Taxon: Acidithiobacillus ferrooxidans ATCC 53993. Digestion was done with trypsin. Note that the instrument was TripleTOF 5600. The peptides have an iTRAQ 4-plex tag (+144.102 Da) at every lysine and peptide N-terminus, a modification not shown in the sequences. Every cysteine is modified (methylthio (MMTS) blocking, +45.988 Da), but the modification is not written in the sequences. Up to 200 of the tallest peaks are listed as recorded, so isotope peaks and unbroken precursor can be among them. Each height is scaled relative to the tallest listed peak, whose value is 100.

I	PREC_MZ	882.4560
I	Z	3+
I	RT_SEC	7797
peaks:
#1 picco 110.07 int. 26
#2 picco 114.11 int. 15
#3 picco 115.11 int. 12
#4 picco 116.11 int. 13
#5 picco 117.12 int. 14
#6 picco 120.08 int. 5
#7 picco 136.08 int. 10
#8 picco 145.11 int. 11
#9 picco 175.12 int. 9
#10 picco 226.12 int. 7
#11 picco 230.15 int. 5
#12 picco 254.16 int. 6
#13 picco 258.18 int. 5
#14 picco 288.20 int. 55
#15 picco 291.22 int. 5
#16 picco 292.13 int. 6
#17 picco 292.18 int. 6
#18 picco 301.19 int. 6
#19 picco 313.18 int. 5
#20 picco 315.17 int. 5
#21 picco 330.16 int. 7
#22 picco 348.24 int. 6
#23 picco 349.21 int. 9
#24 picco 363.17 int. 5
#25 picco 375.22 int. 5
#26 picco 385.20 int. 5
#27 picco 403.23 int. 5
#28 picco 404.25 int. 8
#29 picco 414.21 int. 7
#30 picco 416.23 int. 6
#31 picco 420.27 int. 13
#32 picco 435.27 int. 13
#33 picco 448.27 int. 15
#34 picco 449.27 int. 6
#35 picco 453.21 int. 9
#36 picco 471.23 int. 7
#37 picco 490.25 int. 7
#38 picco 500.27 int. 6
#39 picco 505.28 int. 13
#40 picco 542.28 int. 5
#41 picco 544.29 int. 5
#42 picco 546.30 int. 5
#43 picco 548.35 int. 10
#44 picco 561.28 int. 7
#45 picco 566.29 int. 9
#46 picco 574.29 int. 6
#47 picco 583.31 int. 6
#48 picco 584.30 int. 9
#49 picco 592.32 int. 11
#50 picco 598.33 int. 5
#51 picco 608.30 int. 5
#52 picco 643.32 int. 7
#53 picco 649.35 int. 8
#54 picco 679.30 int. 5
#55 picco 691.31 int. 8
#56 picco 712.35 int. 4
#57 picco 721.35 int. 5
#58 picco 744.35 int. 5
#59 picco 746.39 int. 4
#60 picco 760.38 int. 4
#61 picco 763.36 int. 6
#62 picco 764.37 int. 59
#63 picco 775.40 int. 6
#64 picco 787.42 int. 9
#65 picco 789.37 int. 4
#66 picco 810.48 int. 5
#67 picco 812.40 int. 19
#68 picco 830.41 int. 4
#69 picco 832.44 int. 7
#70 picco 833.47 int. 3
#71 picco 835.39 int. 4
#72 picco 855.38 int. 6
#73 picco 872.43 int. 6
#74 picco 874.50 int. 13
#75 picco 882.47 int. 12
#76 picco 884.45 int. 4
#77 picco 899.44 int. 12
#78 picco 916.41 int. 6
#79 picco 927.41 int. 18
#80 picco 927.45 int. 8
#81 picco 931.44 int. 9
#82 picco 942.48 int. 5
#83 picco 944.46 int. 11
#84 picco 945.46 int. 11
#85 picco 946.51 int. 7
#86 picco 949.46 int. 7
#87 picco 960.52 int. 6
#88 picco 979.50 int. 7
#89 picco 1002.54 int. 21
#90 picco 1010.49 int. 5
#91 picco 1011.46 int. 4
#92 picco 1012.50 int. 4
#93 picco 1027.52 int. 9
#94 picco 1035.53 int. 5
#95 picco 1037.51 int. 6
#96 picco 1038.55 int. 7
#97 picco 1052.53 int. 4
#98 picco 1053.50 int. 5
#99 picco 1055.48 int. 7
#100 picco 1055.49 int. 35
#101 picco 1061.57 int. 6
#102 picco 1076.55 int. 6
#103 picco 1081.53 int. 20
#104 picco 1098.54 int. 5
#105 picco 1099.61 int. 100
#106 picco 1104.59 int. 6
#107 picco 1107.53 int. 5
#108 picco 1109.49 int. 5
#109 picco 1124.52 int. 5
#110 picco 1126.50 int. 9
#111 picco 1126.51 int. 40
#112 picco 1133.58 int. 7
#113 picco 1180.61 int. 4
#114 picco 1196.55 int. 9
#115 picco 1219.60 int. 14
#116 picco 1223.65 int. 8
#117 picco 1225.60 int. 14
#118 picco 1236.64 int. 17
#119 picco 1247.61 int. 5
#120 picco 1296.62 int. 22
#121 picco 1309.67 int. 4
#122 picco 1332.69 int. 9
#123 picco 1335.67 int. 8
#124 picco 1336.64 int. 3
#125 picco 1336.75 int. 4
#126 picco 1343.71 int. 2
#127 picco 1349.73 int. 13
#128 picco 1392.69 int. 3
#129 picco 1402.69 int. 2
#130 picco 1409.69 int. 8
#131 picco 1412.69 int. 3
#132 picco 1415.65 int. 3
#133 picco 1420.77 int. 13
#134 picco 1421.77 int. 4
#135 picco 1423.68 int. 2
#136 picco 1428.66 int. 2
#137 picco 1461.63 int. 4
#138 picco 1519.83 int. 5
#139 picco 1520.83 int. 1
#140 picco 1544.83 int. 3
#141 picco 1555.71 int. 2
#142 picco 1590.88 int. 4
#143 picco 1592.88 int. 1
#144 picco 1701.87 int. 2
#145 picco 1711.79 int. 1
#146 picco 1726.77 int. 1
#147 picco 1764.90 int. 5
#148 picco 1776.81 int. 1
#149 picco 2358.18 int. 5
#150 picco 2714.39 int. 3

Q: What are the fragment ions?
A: 175.12 y(1) +R | 288.20 y(2) +L | 403.23 y(3) +D | 874.50 y(8) | 1002.54 y(10) +GA | 1099.61 y(11) +P | 1349.73 y(13) +LH | 1420.77 y(14) +A | 1519.83 y(15) +V | 1590.88 y(16) +A | 1027.52 y(20)(2+) | 292.18 b(1) +F | 349.21 b(2) +G | 448.27 b(3) +V | 505.28 b(4) +G | 592.32 b(5) +S | 649.35 b(6) +G | 764.37 b(7) +D | 927.45 b(8) +Y | 1055.49 b(9) +Q | 1126.51 b(10) +A | 1225.60 b(11) +V | 1296.62 b(12) +A | 1409.69 b(13) +L | 2358.18 b(23) | 1109.49 b(10)-17 | 1392.69 b(13)-17 | 949.46 b(19)-18(2+) | 420.27 a(3) | 899.44 a(8) | 882.47 precursor(3+) | 292.13 internal-YQ | 110.07 immonium H | 120.08 immonium F | 136.08 immonium Y | 114.11 tag reporter | 115.11 tag reporter | 116.11 tag reporter | 117.12 tag reporter | 449.27 b(3)+i | 1421.77 y(14)+i | 1520.83 y(15)+i

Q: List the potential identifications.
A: FGVGSGDYQAVALHPGASGTLLDLR
Probability: 99%

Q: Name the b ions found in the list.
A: b1, b2, b3, b4, b5, b6, b7, b8, b9, b10, b11, b12, b13 and b23.

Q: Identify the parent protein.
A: UDP-N-acetylmuramoyl-L-alanyl-D-glutamate--2,6-diaminopimelate ligase (murE, A0A2W1K6V8), residues 257 to 281.

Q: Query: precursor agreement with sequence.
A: Theoretical m/z = 882.4650, thus error = -10.2 ppm.